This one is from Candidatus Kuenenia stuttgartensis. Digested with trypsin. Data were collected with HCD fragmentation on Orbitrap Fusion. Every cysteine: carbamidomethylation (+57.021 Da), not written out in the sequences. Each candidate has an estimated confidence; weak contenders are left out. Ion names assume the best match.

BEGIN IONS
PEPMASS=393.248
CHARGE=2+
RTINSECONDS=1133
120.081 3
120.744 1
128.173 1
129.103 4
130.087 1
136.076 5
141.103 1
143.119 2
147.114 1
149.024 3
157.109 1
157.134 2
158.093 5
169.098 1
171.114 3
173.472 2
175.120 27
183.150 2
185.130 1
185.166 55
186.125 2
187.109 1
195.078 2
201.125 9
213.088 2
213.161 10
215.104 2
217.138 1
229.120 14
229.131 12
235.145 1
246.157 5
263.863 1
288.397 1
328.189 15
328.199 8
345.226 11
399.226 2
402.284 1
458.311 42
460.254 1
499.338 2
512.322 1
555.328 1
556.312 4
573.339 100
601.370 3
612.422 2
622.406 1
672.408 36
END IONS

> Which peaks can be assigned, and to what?
- 175.12: y1
- 246.16: y2
- 345.23: y3
- 458.31: y4
- 573.34: y5
- 672.41: y6
- 213.16: b2
- 328.19: b3
- 157.11: y1-H2O
- 158.09: y1-NH3
- 229.13: y2-NH3
- 328.20: y3-NH3
- 555.33: y5-H2O
- 556.31: y5-NH3
- 185.17: a2
- 143.12: VA-CO internal
- 171.11: VA internal
- 187.11: VD-CO internal
- 201.13: DI-CO internal
- 215.10: VD internal
- 229.12: DI internal
- 399.23: DIVA internal

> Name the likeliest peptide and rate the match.
IVDIVAR, 99%

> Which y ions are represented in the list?
y1, y2, y3, y4, y5 and y6.

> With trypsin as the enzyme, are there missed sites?
None present.

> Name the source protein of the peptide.
Radical SAM core domain-containing protein (KsCSTR_04990, Q1Q080, Kuenenia stuttgartiensis), residues 122 to 128; it is shared, with other genes numbering 1.